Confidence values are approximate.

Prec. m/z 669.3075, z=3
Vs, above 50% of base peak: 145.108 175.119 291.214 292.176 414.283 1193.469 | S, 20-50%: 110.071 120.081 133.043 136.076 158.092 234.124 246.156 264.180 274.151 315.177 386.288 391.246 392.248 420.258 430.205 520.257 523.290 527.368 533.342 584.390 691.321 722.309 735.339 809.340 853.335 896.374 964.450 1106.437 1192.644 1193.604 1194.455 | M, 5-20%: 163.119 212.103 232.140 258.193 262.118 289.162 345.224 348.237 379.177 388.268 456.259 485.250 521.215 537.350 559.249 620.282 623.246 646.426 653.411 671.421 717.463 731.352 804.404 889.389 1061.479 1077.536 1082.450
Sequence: [+144.1021]-VGLIGSC[+57.0215]TNSSYEDM[+15.9949]GR
Confidence in the match: 0.99
Elemental formula: C78[13C]3H132N23[15N]O31S2
Monoisotopic mass: 2004.9003 Da
Error: +0.2 ppm
Bonds covered: 8 of 16
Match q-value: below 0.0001
Protein match: Aconitate hydratase, mitochondrial (Aco2, Q99KI0)
Taxon: Mus musculus
Measured neutral mass: 2004.901 Da
Residues whose order the peaks leave open: V1-L3, C7-Y12, E13-D14
Marked peaks:
m/z 133.043: immonium C(cam)
m/z 136.076: immonium Y
m/z 145.108: cleaved tag
m/z 158.092: y1-NH3
m/z 175.119: y1
m/z 232.140: y2
m/z 315.177: y3-CH4SO
m/z 379.177: y3
m/z 386.288: a3
m/z 414.283: b3
m/z 430.205: y4-CH4SO
m/z 527.368: b4
m/z 559.249: y5-CH4SO
m/z 584.390: b5
m/z 623.246: y5
m/z 653.411: b6-H2O
m/z 671.421: b6
m/z 722.309: y6-CH4SO
m/z 809.340: y7-CH4SO
m/z 896.374: y8-CH4SO

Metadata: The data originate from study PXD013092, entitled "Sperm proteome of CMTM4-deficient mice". In terms of species, the sample is from Mus musculus. Experimental condition: material: sperm; itraq mix: Cmtm4 knockout and wild type. Proteolysis was carried out with trypsin. MS instrument: Q Exactive.